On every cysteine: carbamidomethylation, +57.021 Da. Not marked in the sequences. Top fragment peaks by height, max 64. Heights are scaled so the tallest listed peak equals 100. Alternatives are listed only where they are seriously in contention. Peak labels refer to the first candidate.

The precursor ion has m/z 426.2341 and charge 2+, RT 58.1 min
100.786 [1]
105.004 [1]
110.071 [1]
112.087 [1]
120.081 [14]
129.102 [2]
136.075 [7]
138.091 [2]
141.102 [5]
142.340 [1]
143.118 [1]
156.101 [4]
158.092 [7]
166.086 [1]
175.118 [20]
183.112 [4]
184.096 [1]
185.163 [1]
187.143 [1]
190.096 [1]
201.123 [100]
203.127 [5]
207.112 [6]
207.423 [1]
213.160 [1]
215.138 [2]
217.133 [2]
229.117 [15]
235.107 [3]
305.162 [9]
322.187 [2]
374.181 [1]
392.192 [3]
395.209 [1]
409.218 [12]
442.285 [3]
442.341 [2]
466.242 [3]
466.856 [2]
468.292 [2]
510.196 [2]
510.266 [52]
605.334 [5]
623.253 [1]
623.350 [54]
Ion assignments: immonium R-NH3 at 112.09, immonium F at 120.08, y1-NH3 at 158.09, y1 at 175.12, int(LT-CO) at 187.14, a2 at 201.12, int(SF-CO) at 207.11, int(LT) at 215.14, b2 at 229.12, int(SF) at 235.11, y2-NH3 at 305.16, y2 at 322.19, y3-NH3 at 392.19, y3 at 409.22, y4 at 510.27, y5-H2O at 605.33, y5 at 623.35
Leading candidate: DLLTSFR [0.99]
Formula: C38H62N10O12
Theoretical neutral mass: 850.4549 Da
Share of listed intensity explained: 84%
Neutral mass: 850.454 Da

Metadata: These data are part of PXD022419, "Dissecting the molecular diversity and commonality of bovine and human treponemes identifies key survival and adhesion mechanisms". The sample: material: cell pellet. enzyme=trypsin. Run on Q Exactive.